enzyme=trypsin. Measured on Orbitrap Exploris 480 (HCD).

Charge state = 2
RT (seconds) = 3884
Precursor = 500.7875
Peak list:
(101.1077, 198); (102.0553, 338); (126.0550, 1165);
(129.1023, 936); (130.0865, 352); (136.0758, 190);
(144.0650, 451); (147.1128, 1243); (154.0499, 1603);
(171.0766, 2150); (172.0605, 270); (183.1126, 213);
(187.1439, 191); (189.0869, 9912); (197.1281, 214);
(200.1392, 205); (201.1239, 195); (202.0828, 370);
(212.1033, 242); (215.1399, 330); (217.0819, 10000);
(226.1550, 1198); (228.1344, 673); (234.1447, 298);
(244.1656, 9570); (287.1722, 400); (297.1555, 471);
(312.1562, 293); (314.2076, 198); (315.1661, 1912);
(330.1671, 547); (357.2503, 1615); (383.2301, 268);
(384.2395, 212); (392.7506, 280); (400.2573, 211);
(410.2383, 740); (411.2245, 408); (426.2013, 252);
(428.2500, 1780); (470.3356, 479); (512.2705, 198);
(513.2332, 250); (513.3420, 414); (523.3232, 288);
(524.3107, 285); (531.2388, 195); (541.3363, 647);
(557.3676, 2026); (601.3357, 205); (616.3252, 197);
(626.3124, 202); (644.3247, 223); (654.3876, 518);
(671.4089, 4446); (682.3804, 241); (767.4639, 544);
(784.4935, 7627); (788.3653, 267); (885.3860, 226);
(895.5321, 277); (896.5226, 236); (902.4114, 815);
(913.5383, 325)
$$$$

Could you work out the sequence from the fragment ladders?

Precursor m/z 500.7875 at 2+ works out to 999.560 Da neutral mass.

y series, C-terminal residue first, counted from water plus a proton (19.018):
y1 147.1128: +128.0950 = K
y2 244.1656: +97.0528 = P
y3 357.2503: +113.0847 = L/I
y4 470.3356: +113.0853 = L/I
y5 557.3676: +87.0320 = S
y6 671.4089: +114.0413 = N
y7 784.4935: +113.0846 = L/I
y8 913.5383: +129.0448 = E
From the last y ion to the whole peptide (MH+): 87.03 = S

Here is the b series, read from the N-terminus and starting from a proton (1.007):
b2 217.0819: +216.0746 = possibly D + T, or E + S
b3 330.1671: +113.0852 = L/I
b5 531.2388: +201.0717 = possibly N + S
b6 644.3247: +113.0859 = L/I
From the end of the b ladder to the whole peptide (MH+, less water): 338.23 = unidentified residues

SELNSLLPK is the matched peptide, and its calculated mass is 999.560 Da. The masses do not tell L from I, so that choice is not read from the ladders.

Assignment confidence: 99%
Ion assignments: 147.1128 y1, 244.1656 y2, 357.2503 y3, 470.3356 y4, 557.3676 y5, 671.4089 y6, 784.4935 y7, 392.7506 y7(2+), 913.5383 y8, 217.0819 b2, 330.1671 b3, 531.2388 b5, 644.3247 b6, 129.1023 y1-H2O, 130.0865 y1-NH3, 226.1550 y2-H2O, 654.3876 y6-NH3, 767.4639 y7-NH3, 384.2395 y7-NH3(2+), 895.5321 y8-H2O, 312.1562 b3-H2O, 426.2013 b4-H2O, 513.2332 b5-H2O, 626.3124 b6-H2O, 189.0869 a2, 183.1126 int. SL-H2O, 200.1392 int. LN-CO, 201.1239 int. SL, 202.0828 int. NS, 228.1344 int. LN, 297.1555 int. LNS-H2O, 314.2076 int. SLL, 315.1661 int. LNS, 428.2500 int. LNSL, 101.1077 Imm-K, 102.0553 Imm-E